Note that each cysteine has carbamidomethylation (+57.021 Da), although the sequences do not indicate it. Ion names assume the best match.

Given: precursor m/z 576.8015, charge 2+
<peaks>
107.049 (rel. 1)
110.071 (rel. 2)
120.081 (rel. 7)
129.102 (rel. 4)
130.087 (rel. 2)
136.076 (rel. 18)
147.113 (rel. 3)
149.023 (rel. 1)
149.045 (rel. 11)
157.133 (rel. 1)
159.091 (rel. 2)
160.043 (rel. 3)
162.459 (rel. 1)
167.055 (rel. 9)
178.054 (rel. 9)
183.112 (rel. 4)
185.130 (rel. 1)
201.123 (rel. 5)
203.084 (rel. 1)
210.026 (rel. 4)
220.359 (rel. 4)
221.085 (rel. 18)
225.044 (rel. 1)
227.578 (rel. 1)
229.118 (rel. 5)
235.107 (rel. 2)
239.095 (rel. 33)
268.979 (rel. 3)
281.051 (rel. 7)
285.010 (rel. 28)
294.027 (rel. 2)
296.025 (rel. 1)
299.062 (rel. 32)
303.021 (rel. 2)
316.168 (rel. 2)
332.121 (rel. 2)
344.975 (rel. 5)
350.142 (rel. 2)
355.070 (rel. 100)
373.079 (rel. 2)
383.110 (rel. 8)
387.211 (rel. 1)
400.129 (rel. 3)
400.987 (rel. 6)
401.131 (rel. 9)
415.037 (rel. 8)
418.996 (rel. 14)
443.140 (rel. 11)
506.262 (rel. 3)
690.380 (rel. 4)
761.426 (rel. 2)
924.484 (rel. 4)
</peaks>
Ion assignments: 129.102 is y1-H2O, 130.087 is y1-NH3, 136.076 is immonium Y, 147.113 is y1, 201.123 is a2, 229.118 is b2, 506.262 is y4, 690.380 is y6, 761.426 is y7, 924.484 is y8
Candidate sequences:
* LDYALAMLDK | 0.90
PTMs: none; Formula: C52H85N11O16S; Monoisotopic mass: 1151.5896 Da; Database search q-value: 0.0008; Observed mass: 1151.588 Da; Stretches of unproven order: L1-D2, L5-A6, M7-D9

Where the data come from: Cleavage enzyme: trypsin. Instrument: Orbitrap Fusion. Processing: isotope clusters collapsed and converted to charge 1; other peaks left as measured.